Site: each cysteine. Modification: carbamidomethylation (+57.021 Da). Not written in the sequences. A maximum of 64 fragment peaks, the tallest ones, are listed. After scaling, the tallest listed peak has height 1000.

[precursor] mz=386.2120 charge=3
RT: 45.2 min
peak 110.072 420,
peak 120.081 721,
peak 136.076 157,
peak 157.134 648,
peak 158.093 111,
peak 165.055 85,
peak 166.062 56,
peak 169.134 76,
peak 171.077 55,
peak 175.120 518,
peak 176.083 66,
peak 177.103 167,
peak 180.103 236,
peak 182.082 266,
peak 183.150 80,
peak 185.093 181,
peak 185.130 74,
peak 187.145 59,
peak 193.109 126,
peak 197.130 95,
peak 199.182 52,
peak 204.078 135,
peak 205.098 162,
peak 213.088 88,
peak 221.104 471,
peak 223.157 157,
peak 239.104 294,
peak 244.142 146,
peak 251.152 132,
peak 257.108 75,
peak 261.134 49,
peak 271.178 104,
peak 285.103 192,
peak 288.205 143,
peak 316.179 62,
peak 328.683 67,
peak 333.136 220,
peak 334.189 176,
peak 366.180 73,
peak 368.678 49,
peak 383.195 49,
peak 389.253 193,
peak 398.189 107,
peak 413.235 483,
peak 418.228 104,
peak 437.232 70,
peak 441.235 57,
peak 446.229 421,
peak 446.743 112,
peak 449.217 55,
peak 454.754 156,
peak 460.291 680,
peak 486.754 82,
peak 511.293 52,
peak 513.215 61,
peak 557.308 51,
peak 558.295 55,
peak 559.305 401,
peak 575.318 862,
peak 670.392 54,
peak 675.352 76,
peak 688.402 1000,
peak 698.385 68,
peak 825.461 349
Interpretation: ALM(+15.99)HLN(+0.98)ATLR, probability 99%
Formula: C49H85N15O15S; Error: +6.2 ppm; Share of listed intensity explained: 54%; Bonds covered: 8 of 9; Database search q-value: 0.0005; Taxon: Homo sapiens; Observed mass: 1155.614 Da; Order not shown by the fragments: A1-L2
Peak annotations: 175.120 y1; 288.205 y2; 389.253 y3; 460.291 y4; 575.318 y5; 688.402 y6; 825.461 y7; 413.235 y7^2; 486.754 y8^2; 185.130 b2; 158.093 y1-NH3; 271.178 y2-NH3; 557.308 y5-H2O; 558.295 y5-NH3; 670.392 y6-H2O; 454.754 y8-CH4SO^2; 157.134 a2; 223.157 int. HL-CO; 251.152 int. HL; 257.108 int. M(+15.99)H-CO; 285.103 int. M(+15.99)H; 366.180 int. HLN(+0.98); 398.189 int. LM(+15.99)H; 513.215 int. M(+15.99)HLN(+0.98); 110.072 H immonium

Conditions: This one is from Homo sapiens. Protease: trypsin. The fragmentation method was HCD, and the measurements were made on Orbitrap Fusion Lumos.